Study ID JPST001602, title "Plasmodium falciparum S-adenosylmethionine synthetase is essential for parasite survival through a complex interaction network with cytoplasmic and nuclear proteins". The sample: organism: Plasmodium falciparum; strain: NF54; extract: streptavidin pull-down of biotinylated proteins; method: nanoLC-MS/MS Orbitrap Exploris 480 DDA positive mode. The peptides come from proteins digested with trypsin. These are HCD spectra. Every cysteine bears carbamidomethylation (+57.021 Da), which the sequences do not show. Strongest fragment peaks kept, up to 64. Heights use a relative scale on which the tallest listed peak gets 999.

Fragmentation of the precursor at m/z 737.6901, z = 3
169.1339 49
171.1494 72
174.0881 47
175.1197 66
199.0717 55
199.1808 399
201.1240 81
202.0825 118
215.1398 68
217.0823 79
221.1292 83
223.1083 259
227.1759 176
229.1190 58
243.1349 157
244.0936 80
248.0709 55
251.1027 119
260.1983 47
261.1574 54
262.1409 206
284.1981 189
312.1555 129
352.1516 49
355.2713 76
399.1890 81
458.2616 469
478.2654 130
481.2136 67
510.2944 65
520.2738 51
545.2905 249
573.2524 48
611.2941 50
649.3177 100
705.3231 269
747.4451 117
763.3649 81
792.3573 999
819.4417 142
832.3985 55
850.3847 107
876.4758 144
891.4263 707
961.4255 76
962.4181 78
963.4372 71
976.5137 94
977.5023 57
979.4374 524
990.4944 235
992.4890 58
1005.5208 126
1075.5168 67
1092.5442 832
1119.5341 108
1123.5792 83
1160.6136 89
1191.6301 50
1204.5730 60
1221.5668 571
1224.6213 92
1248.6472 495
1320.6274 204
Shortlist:
#1 KYDLENSELEVVSCSPVDK (confidence 99%)
Elemental formula: C94H151N23O36S; Precursor mass error: +3.2 ppm; Intensity explained: 58%; Cleavages seen: 13 of 18; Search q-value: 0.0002; Order not shown by the fragments: K1-L4, P16-V17, D18-K19
Fragment annotation: 174.0881 -> internal NS-CO | 199.0717 -> internal SE-H2O | 201.1240 -> internal DL-CO | 202.0825 -> internal NS | 215.1398 -> internal LE-CO | 217.0823 -> internal SE | 229.1190 -> internal DL | 243.1349 -> internal LE | 244.0936 -> internal EN | 248.0709 -> internal SC | 262.1409 -> y2 | 312.1555 -> internal PVD | 399.1890 -> internal SPVD | 458.2616 -> y4 | 481.2136 -> b8-H2O^2 | 520.2738 -> b4 | 545.2905 -> y5 | 611.2941 -> b10^2 | 649.3177 -> b5 | 705.3231 -> y6 | 763.3649 -> b6 | 792.3573 -> y7 | 850.3847 -> b7 | 891.4263 -> y8 | 961.4255 -> b8-H2O | 962.4181 -> b8-NH3 | 979.4374 -> b8 | 990.4944 -> y9 | 1119.5341 -> y10 | 1221.5668 -> b10 | 1320.6274 -> b11